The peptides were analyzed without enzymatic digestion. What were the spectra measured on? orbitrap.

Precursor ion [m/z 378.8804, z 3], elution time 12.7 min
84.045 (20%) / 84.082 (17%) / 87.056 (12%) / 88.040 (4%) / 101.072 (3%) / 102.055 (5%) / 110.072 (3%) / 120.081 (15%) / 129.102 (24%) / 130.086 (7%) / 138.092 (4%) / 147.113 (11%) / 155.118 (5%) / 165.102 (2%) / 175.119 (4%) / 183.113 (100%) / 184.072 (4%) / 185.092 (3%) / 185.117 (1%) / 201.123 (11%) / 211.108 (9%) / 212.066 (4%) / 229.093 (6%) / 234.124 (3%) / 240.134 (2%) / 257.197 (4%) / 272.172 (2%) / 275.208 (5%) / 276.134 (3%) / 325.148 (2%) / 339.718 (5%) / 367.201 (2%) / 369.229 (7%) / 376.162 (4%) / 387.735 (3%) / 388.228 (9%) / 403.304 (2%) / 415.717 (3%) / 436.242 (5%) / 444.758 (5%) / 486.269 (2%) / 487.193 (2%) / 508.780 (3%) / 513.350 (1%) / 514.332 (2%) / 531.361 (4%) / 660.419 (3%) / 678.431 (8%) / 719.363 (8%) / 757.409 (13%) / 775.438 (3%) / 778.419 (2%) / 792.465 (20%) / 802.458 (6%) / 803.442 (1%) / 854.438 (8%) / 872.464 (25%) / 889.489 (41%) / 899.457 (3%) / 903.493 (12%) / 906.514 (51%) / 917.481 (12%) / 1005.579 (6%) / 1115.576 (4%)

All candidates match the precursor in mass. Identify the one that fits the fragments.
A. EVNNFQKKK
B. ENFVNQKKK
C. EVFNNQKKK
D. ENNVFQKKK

A - EVNNFQKKK. Ion matches (b and y): 9 for A, 5 for B, 6 for C and 7 for D.

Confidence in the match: very strong, 99%
Labelled peaks: y1 +K (147.113), y2 +K (275.208), y3 +K (403.304), y4 +Q (531.361), y5 +F (678.431), y5^2+ (339.718), y6 +N (792.465), y7 +N (906.514), y8 +V (1005.579), y1-H2O (129.102), y1-NH3 (130.086), y2-H2O (257.197), y4-H2O (513.350), y4-NH3 (514.332), y6-NH3 (775.438), y6-NH3^2+ (388.228), y7-NH3 (889.489), b2-H2O (211.108), b3-H2O (325.148), a1 (102.055), a2 (201.123), NNF internal (376.162), Imm-E-H2O (84.045), Imm-K-NH3 (84.082), Imm-N (87.056), Imm-Q (101.072), Imm-F (120.081)